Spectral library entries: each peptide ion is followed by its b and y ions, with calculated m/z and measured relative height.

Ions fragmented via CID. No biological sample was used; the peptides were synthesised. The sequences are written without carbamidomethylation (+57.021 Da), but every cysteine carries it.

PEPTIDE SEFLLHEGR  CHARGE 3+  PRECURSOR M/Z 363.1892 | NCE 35
175.119 3 = y1+;
181.095 1 = y3++;
217.082 180 = b2+;
232.140 11 = y2+;
249.625 30 = y4++;
306.167 41 = y5++;
361.183 1 = y3+;
362.709 1 = y6++;
364.150 1 = b3+;
364.192 1 = b6++;
436.243 999 = y7++;
457.224 5 = b8++;
477.234 4 = b4+;
498.242 21 = y4+;
500.764 25 = y8++;
590.318 1 = b5+;
611.326 14 = y5+;
724.410 1 = y6+

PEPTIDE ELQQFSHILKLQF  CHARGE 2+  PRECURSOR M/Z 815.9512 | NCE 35
243.134 8 = b2+;
294.145 74 = y2+;
371.193 39 = b3+;
381.250 8 = y6++;
407.229 80 = y3+;
435.709 4 = b7++;
492.251 14 = b8++;
493.295 8 = y8++;
499.251 33 = b4+;
535.324 274 = y4+;
548.793 24 = b9++;
566.829 9 = y9++;
612.840 86 = b10++;
630.859 23 = y10++;
646.320 50 = b5+;
648.408 196 = y5+;
669.382 282 = b11++;
694.888 91 = y11++;
733.352 999 = b6+;
733.412 999 = b12++;
751.430 75 = y12++;
761.492 109 = y6+;
870.410 86 = b7+;
898.551 99 = y7+;
983.495 310 = b8+;
985.583 182 = y8+;
1096.579 729 = b9+;
1132.651 108 = y9+;
1224.674 290 = b10+;
1260.710 46 = y10+;
1337.758 176 = b11+;
1388.769 19 = y11+;
1465.816 1 = b12+

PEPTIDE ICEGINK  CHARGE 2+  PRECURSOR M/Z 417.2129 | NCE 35
147.113 14 = y1+;
216.134 1 = y4++;
261.156 58 = y2+;
274.122 310 = b2+;
360.671 148 = y6++;
374.240 15 = y3+;
403.165 74 = b3+;
431.261 165 = y4+;
460.186 33 = b4+;
560.304 999 = y5+;
573.270 39 = b5+;
687.313 21 = b6+;
720.334 493 = y6+

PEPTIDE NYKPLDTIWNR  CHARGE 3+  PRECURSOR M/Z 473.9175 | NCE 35
136.074 15 = imm Y;
145.085 2 = y2++;
175.119 435 = y1+;
238.124 251 = y3++;
252.134 16 = b4++;
278.114 237 = b2+;
289.162 297 = y2+;
294.666 285 = y4++;
308.676 38 = b5++;
345.190 216 = y5++;
366.190 134 = b6++;
402.704 57 = y6++;
406.208 74 = b3+;
416.714 783 = b7++;
459.246 999 = y7++;
475.241 298 = y3+;
503.261 18 = b4+;
507.772 85 = y8++;
566.295 199 = b9++;
571.819 356 = y9++;
588.325 263 = y4+;
616.345 109 = b5+;
623.317 76 = b10++;
653.351 104 = y10++;
689.373 87 = y5+;
731.372 183 = b6+;
804.400 15 = y6+;
832.420 756 = b7+;
917.484 1 = y7+;
945.504 123 = b8+

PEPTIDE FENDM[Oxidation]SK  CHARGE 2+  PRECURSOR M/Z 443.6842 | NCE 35
147.113 10 = y1+;
234.145 25 = y2+;
248.607 1 = y4++;
277.118 404 = b2+;
305.629 5 = y5++;
370.150 5 = y6++;
381.180 56 = y3+;
391.161 40 = b3+;
496.207 58 = y4+;
506.188 39 = b4+;
610.250 999 = y5+;
653.224 13 = b5+;
739.293 117 = y6+;
740.256 41 = b6+

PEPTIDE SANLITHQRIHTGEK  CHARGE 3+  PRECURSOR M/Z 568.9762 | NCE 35
167.092 2 = y3++;
273.119 73 = b3+;
276.155 9 = y2+;
286.145 4 = y5++;
333.177 17 = y3+;
369.201 22 = b7++;
386.203 97 = b4+;
420.738 26 = y7++;
433.230 5 = b8++;
434.225 53 = y4+;
484.767 100 = y8++;
499.287 39 = b5+;
511.281 58 = b9++;
553.297 199 = y9++;
571.283 3 = y5+;
600.335 15 = b6+;
603.821 739 = y10++;
636.352 63 = b11++;
660.363 580 = y11++;
684.367 28 = y6+;
686.876 18 = b12++;
715.387 24 = b13++;
716.905 264 = y12++;
737.394 58 = b7+;
773.926 999 = y13++;
779.908 290 = b14++;
809.445 32 = y14++;
840.469 7 = y7+;
865.453 10 = b8+;
968.527 8 = y8+;
1134.638 2 = b10+;
1206.634 1 = y10+

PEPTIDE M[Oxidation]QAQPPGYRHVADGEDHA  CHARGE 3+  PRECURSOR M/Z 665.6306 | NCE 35
227.114 36 = y2+;
236.095 5 = y4++;
276.101 105 = b2+;
322.120 4 = y6++;
342.141 19 = y3+;
347.138 104 = b3+;
407.172 6 = y8++;
471.183 12 = y4+;
475.197 163 = b4+;
523.248 20 = b9++;
528.205 71 = y5+;
572.250 33 = b5+;
635.284 155 = y11++;
643.232 73 = y6+;
669.302 1 = b6+;
676.830 14 = b12++;
712.321 49 = y13++;
714.269 45 = y7+;
726.324 12 = b7+;
734.344 80 = b13++;
760.847 999 = y14++;
813.337 12 = y8+;
824.877 104 = y15++;
827.376 27 = b15++;
860.395 351 = y16++;
884.889 99 = b16++;
889.387 7 = b8+;
950.396 11 = y9+;
953.418 5 = b17++;
1045.488 10 = b9+;
1106.497 2 = y10+;
1326.582 1 = y12+;
1423.635 7 = y13+;
1520.688 1 = y14+

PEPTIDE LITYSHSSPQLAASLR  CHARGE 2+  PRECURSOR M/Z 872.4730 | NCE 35
288.203 19 = y2+;
328.223 20 = b3+;
375.235 36 = y3+;
428.256 27 = y8++;
445.224 35 = b8++;
446.272 72 = y4+;
471.772 12 = y9++;
491.286 22 = b4+;
515.288 25 = y10++;
517.309 70 = y5+;
578.318 25 = b5+;
583.817 104 = y11++;
614.322 16 = b11++;
627.333 108 = y12++;
630.393 105 = y6+;
649.841 2 = b12++;
685.359 3 = b13++;
708.865 93 = y13++;
715.377 163 = b6+;
728.875 41 = b14++;
758.452 77 = y7+;
759.389 428 = y14++;
785.417 55 = b15++;
802.409 213 = b7+;
815.931 185 = y15++;
855.505 999 = y8+;
889.441 110 = b8+;
942.537 470 = y9+;
986.494 12 = b9+;
1029.569 710 = y10+;
1114.553 69 = b10+;
1166.628 353 = y11+;
1227.637 148 = b11+;
1253.660 310 = y12+;
1298.674 94 = b12+;
1369.711 96 = b13+;
1416.723 47 = y13+;
1456.743 10 = b14+;
1517.771 42 = y14+;
1569.827 25 = b15+